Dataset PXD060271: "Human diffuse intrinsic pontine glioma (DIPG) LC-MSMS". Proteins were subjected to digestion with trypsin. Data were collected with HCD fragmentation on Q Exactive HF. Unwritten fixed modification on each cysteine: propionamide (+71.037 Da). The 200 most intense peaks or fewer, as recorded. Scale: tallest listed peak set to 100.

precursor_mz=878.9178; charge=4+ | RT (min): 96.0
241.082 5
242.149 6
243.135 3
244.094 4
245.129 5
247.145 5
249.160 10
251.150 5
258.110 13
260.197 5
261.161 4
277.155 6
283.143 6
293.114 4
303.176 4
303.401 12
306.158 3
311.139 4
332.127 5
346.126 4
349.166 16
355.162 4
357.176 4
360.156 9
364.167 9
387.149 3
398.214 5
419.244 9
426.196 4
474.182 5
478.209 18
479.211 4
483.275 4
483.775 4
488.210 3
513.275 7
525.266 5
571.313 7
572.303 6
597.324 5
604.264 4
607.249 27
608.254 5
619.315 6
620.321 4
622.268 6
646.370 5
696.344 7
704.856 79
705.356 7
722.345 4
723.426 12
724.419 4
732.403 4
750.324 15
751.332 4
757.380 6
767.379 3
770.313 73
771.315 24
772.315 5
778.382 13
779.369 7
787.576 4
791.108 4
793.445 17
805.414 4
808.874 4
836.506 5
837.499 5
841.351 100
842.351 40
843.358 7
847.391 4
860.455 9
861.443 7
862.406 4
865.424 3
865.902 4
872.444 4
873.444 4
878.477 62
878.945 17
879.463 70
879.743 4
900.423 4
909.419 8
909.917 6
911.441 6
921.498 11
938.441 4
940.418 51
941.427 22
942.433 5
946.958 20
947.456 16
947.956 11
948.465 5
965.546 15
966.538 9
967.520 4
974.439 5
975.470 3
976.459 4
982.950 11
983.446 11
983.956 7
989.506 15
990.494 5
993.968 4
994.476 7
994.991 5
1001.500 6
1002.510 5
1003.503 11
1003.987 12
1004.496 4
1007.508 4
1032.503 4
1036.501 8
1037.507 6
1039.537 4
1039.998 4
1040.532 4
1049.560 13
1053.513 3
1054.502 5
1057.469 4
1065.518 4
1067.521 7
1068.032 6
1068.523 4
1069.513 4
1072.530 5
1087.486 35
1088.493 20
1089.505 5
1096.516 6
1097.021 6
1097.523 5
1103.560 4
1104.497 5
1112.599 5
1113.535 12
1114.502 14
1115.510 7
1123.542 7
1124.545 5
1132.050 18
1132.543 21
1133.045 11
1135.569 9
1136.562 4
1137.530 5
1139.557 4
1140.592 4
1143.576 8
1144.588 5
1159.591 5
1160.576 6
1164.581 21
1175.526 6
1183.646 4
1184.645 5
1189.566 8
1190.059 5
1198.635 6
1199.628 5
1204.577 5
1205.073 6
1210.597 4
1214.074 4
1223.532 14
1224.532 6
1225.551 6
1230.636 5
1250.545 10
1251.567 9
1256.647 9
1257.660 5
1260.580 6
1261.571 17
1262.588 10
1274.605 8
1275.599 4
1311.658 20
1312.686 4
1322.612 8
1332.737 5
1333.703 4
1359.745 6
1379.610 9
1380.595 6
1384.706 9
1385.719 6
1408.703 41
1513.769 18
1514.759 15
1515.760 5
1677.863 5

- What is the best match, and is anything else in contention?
  LYSEEQPQEAVPHLEAALQEYFVAYEECR (prob. 99%)

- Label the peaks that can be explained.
  349.17 y2 | 478.21 y3 | 607.25 y4 | 770.31 y5 | 841.35 y6 | 940.42 y7 | 1087.49 y8 | 1250.55 y9 | 1379.61 y10 | 277.16 b2 | 622.27 b5 | 750.32 b6 | 847.39 b7 | 1104.50 b9 | 1175.53 b10 | 1274.61 b11 | 911.44 b16²⁺ | 946.96 b17²⁺ | 1003.50 b18²⁺ | 1067.52 b19²⁺ | 1132.05 b20²⁺ | 993.97 y16-H2O²⁺ | 1160.58 y19-H2O²⁺ | 1260.58 y21-H2O²⁺ | 604.26 b5-H2O | 938.44 b17-NH3²⁺ | 994.48 b18-H2O²⁺ | 994.99 b18-NH3²⁺ | 1123.54 b20-NH3²⁺ | 1204.58 b21-H2O²⁺ | 249.16 a2 | 242.15 int. LQ | 243.14 int. LE | 247.15 int. FV | 251.15 int. HL | 258.11 int. EQ | 283.14 int. YF-CO | 293.11 int. EY | 311.14 int. YF | 346.13 int. SEE | 355.16 int. EQP | 387.15 int. EEQ | 426.20 int. PQEA | 474.18 int. SEEQ | 525.27 int. PQEAV | 479.21 y3 M+1 | 608.25 y4 M+1 | 751.33 b6 M+1 | 771.32 y5 M+1 | 772.32 y5 M+2 | 842.35 y6 M+1 | 843.36 y6 M+2 | 941.43 y7 M+1 | 942.43 y7 M+2 | 947.46 b17²⁺ M+1 | 947.96 b17²⁺ M+2 | 948.47 b17²⁺ M+3 | 1068.03 b19²⁺ M+1 | 1088.49 y8 M+1 | 1089.51 y8 M+2 | 1132.54 b20²⁺ M+1 | 1133.05 b20²⁺ M+2 | 1205.07 b21-H2O²⁺ M+1 | 1275.60 b11 M+1

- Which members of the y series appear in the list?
  y2, y3, y4, y5, y6, y7, y8, y9 and y10.